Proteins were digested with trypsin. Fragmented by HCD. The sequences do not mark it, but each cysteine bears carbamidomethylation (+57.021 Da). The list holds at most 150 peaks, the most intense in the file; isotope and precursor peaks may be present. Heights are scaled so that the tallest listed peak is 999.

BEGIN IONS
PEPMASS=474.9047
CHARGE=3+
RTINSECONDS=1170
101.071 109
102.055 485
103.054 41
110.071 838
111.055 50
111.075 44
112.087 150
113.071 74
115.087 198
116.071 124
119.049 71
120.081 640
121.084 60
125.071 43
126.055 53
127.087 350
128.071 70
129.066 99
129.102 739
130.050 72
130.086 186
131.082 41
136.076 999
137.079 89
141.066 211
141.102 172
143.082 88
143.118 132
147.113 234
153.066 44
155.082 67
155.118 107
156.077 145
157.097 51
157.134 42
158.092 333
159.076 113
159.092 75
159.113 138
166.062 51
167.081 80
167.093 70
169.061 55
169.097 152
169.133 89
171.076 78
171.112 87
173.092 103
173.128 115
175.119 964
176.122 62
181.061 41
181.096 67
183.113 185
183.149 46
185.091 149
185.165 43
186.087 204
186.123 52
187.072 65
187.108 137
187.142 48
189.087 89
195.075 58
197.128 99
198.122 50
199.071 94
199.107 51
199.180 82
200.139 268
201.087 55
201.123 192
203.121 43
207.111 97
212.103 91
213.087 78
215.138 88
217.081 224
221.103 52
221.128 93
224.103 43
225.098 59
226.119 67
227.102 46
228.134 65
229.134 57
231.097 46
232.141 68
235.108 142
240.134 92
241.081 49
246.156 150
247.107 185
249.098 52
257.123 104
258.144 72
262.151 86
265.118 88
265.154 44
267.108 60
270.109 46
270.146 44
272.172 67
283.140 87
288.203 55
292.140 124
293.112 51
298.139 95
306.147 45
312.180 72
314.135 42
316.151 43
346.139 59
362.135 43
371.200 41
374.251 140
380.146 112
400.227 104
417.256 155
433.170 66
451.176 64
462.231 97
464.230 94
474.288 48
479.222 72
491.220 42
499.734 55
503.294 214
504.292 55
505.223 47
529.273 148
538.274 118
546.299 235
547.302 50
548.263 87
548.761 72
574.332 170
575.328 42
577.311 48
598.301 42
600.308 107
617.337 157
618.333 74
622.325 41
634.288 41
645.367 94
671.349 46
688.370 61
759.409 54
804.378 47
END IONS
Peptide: VSEYAANAAEK(+43.01)AR, probability 90%
Calculated mass: 1421.6899 Da
Error: +1.7 ppm
Intensity explained: 29%
Backbone bonds with an ion: 8 of 12
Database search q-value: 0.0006
Explained peaks: 175.119 [y1]; 246.156 [y2]; 417.256 [y3]; 546.299 [y4]; 617.337 [y5]; 688.370 [y6]; 187.108 [b2]; 316.151 [b3]; 158.092 [y1-NH3]; 400.227 [y3-NH3]; 529.273 [y4-NH3]; 600.308 [y5-NH3]; 671.349 [y6-NH3]; 464.230 [y9-NH3²⁺]; 169.097 [b2-H2O]; 298.139 [b3-H2O]; 159.113 [a2]; 257.123 [int AAN]; 306.147 [int YAA]; 362.135 [int SEY-H2O]; 380.146 [int SEY]; 102.055 [imm E]; 112.087 [imm R-NH3]; 136.076 [imm Y]; 137.079 [imm Y 13C]; 176.122 [y1 13C]; 547.302 [y4 13C]